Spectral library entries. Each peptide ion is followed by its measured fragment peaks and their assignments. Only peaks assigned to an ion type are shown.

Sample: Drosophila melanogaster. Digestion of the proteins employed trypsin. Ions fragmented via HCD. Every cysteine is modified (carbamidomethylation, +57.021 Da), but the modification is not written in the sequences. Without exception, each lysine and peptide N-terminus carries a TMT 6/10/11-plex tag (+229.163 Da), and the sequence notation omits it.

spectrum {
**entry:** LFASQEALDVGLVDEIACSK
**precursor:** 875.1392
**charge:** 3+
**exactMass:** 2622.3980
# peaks
add_peak(120.081, 932) <immonium F>
add_peak(230.171, 999) <whole tag>
add_peak(272.126, 124) <internal DVG>
add_peak(300.158, 157) <internal ALD>
add_peak(343.255, 132) <b1>
add_peak(358.162, 130) <internal DEI>
add_peak(376.276, 474) <y1>
add_peak(463.309, 586) <y2>
add_peak(561.360, 295) <b3>
add_peak(623.341, 750) <y3>
add_peak(648.394, 372) <b4>
add_peak(694.378, 918) <y4>
add_peak(776.454, 445) <b5>
add_peak(807.463, 170) <y5>
add_peak(905.496, 546) <b6>
add_peak(936.503, 187) <y6>
add_peak(959.511, 140) <b7-NH3>
add_peak(976.533, 843) <b7>
add_peak(1051.534, 430) <y7>
add_peak(1089.621, 199) <b8>
add_peak(1150.595, 170) <y8>
add_peak(1204.644, 579) <b9>
add_peak(1303.713, 249) <b10>
add_peak(1360.727, 188) <b11>
}
Probability correct: 99%